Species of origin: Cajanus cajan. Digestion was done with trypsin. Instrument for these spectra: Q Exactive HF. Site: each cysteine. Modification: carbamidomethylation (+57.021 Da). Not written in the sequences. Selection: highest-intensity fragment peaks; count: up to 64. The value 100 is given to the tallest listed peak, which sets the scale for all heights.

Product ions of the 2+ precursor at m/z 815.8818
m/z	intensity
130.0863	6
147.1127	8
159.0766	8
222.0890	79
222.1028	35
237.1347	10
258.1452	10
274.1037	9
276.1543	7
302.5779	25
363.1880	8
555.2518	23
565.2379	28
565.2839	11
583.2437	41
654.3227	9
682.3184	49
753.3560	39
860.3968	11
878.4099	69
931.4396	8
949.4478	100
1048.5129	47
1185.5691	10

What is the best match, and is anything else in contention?
SADATHVAPSETTSEK
How sure: 99%
Lower-ranked matches: none close

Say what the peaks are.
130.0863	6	y(1)-NH3
147.1127	8	y(1)
159.0766	8	b(2)
222.0890	79	none
222.1028	35	none
237.1347	10	internal-HV
258.1452	10	y(2)-H2O
274.1037	9	b(3)
276.1543	7	y(2)
302.5779	25	none
363.1880	8	y(3)
555.2518	23	a(6)
565.2379	28	b(6)-H2O
565.2839	11	y(5)
583.2437	41	b(6)
654.3227	9	a(7)
682.3184	49	b(7)
753.3560	39	b(8)
860.3968	11	y(8)-H2O
878.4099	69	y(8)
931.4396	8	y(9)-H2O
949.4478	100	y(9)
1048.5129	47	y(10)
1185.5691	10	y(11)